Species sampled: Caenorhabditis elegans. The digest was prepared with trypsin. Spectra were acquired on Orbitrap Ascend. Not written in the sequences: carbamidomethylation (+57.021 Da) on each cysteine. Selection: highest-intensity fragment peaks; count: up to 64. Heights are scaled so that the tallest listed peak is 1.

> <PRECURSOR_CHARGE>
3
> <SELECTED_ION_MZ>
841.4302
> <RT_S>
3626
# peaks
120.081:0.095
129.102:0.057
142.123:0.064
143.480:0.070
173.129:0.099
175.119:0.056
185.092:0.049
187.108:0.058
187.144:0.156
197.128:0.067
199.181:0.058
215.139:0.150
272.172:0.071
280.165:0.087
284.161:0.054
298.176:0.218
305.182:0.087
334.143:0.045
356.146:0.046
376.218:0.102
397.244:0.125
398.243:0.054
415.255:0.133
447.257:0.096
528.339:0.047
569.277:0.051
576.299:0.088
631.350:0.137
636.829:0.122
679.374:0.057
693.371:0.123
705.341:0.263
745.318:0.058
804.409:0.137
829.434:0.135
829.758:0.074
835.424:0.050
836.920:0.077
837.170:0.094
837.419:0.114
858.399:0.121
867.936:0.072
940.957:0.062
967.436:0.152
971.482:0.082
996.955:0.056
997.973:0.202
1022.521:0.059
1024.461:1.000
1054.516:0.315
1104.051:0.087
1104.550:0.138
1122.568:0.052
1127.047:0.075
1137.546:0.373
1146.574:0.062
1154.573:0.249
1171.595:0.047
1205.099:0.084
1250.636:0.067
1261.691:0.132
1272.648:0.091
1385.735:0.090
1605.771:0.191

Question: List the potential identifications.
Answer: ITTVLNM(+15.99)KPEEILGM(+31.99)VEEAAGTK
Assignment confidence: 90%

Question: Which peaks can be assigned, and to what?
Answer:
mz,ion
305.182,y_3
376.218,y_4
447.257,y_5
576.299,y_6
705.341,y_7
804.409,y_8
967.436,y_9
1024.461,y_10
1137.546,y_11
569.277,y_11++
1250.636,y_12
1605.771,y_15
940.957,y_17++
997.973,y_18++
1054.516,y_19++
1104.051,y_20++
1154.573,y_21++
1205.099,y_22++
215.139,b_2
415.255,b_4
528.339,b_5
1272.648,b_11
636.829,b_11++
1385.735,b_12
693.371,b_12++
129.102,y_1-H2O
1022.521,y_19-CH4SO++
1122.568,y_21-CH4SO++
197.128,b_2-H2O
298.176,b_3-H2O
397.244,b_4-H2O
187.144,a_2
835.424,precursor-H2O+++
334.143,internal LGM(+31.99)
356.146,internal PEE
1104.550,y_20++ iso1

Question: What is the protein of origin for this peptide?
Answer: Mitotic chromosome and X-chromosome-associated protein mix-1 (mix-1, Q09591), residues 151 to 173.

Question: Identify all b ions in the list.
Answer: b2, b4, b5, b11 and b12.

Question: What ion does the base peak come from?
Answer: Assignment for m/z 1024.461: y_10, i.e. the last 10 residues (GMVEEAAGTK), charge 1+.